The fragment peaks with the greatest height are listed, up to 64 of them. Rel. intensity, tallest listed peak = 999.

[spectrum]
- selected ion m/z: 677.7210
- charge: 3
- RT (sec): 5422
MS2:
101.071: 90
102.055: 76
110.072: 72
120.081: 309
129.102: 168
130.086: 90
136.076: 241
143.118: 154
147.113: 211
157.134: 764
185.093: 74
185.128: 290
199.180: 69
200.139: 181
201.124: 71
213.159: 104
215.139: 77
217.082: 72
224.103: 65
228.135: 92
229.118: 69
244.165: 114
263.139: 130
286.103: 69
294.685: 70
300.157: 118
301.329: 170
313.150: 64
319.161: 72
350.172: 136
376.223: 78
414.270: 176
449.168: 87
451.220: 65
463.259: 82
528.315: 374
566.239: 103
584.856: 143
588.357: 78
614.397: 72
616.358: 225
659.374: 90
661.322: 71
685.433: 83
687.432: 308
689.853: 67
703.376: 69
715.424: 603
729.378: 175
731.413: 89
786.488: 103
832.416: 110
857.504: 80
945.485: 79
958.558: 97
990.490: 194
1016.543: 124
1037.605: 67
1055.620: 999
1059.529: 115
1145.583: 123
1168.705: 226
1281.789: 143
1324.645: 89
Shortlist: {"ALDTSYVILPTATATLRPK": 0.99}
Chemical formula: C92H155N23O28
Precursor error: -0.0 ppm
Matched intensity: 53%
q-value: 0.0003
Protein match: Adhesion G protein-coupled receptor B1 (Adgrb1, Q3UHD1)
Position in protein: 1338-1356
Organism: Mus musculus
Stretches of unproven order: A1-L2, T4-V7, T11-A12, T15-R17
Peak labels:
mz,ion
129.102,y1-H2O
130.086,y1-NH3
136.076,imm Y
147.113,y1
157.134,a2
185.128,b2
201.124,internal LD-CO
213.159,internal VI
215.139,internal TL
217.082,internal DT
229.118,internal LD
244.165,y2
263.139,internal YV
300.157,b3
350.172,internal SYV
376.223,internal YVI
451.220,internal TSYV
463.259,internal SYVI
528.315,y10 2+
584.856,y11 2+
614.397,y5
685.433,y6
786.488,y7
958.558,y9
1037.605,y10-H2O
1055.620,y10
1168.705,y11
1281.789,y12

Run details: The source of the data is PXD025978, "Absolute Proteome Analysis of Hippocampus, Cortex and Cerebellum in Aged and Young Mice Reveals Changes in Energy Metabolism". Sample organism: Mus musculus. Experimental condition: strain: C57BL/10J; extract: SDS lysate, MED FASP LysC and trypsin digest. Proteolysis was carried out with trypsin. Instrument = Q Exactive HF; fragmentation = HCD.